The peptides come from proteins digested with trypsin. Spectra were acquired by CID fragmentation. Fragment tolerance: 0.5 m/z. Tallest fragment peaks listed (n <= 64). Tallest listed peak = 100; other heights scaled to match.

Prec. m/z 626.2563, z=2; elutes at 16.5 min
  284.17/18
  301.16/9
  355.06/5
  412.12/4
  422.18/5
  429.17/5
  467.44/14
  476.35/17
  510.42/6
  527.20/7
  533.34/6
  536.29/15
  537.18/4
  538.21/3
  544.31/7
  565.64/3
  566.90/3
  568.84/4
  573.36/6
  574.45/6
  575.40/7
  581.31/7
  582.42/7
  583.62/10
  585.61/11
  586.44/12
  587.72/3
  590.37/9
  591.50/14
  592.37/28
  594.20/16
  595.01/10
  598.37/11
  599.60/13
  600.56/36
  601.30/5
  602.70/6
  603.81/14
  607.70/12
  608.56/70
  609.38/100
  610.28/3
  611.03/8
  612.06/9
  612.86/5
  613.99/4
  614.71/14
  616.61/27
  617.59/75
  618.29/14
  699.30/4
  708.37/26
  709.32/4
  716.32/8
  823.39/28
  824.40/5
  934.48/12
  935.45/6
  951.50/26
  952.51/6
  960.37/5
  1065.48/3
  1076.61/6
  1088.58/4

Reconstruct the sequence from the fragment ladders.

A precursor at m/z 626.2563 with charge 2+ means a neutral mass of 1250.498 Da.

y ions read from the C-terminal end; the starting point is water plus a proton (19.018):
y? 422.18: +403.16 = a stretch of undetermined residues
y? 536.29: +114.11 = N
y? 708.37: +172.08 = a mass that would fit A + T, or D + G
y? 823.39: +115.02 = D
y? 951.50: +128.11 = K/Q
y? 1065.48: +113.98 = N
What remains between the final y ion and the whole peptide (MH+)? 186.03 = W

b-ion ladder, read starting at the N-terminus, from a single proton (1.007):
b2 301.16: +300.15 = a mass that would fit H + Y, or N + W
b3 429.17: +128.01 = K/Q
b4 544.31: +115.14 = D
b5 601.30: +56.99 = G
b6 716.32: +115.02 = D

That gives WN(K/Q)DGDN[403.16 Da]; these steps do not settle the rest.

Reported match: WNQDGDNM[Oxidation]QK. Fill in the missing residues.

403.16 = M[Oxidation]QK (calculated 403.189)
Calculated mass 1250.499 Da; observed 1250.498 Da.

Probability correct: 0.99
Ions assigned: 284.17 is b2-NH3, 301.16 is b2, 422.18 is y3, 429.17 is b3, 467.44 is y8-H2O++, 476.35 is y8++, 527.20 is b4-NH3, 533.34 is y9++, 536.29 is y4, 537.18 is y4 isotope, 544.31 is b4, 573.36 is a5, 601.30 is b5, 617.59 is p-H2O++, 699.30 is b6-NH3, 708.37 is y6, 709.32 is y6 isotope, 716.32 is b6, 823.39 is y7, 824.40 is y7 isotope, 934.48 is y8-NH3, 935.45 is y8-NH3 isotope, 951.50 is y8, 952.51 is y8 isotope, 960.37 is b8-NH3, 1065.48 is y9